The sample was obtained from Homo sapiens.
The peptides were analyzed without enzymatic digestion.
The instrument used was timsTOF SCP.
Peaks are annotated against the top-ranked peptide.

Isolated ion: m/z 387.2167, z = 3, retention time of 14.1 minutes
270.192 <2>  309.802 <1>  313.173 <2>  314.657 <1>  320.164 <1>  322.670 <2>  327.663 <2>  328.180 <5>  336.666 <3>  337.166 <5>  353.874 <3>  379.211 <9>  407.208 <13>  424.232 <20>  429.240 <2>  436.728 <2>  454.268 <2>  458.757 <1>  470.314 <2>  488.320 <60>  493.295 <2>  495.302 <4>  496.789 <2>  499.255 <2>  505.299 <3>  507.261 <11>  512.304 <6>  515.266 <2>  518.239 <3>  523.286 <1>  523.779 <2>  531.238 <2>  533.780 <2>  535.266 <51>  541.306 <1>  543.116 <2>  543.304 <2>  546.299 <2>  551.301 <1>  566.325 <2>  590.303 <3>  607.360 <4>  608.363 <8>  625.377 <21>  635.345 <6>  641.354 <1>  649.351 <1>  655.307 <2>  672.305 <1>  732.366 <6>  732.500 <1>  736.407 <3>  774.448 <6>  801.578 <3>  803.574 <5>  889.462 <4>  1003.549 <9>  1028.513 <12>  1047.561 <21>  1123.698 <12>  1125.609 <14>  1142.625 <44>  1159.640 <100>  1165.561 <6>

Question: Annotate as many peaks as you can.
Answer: 488.32 y4 | 625.38 y5 +H | 458.76 y7 2+ +YQ | 1003.55 y8 +S | 407.21 b3 +RSY | 535.27 b4 +Q | 672.31 b5 +H | 336.67 b5 2+ | 436.73 b7 2+ +SL | 1028.51 b8 +R | 270.19 y2-H2O | 470.31 y4-H2O | 607.36 y5-H2O | 608.36 y5-NH3 | 736.41 y6-NH3 | 518.24 b4-NH3 | 655.31 b5-NH3 | 327.66 b5-H2O 2+ | 379.21 a3 | 1159.64 precursor

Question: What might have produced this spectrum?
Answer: RSYQHSLRL, 99%

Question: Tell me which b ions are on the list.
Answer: b3, b4, b5, b7 and b8.

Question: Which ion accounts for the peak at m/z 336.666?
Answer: For m/z 336.666, the assignment is b5 2+: the first 5 residues (RSYQH), charge 2+.

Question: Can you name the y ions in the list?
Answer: y4, y5, y7 and y8.

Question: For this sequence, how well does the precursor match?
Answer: We calculate m/z 387.2159, so the error is +2.1 ppm.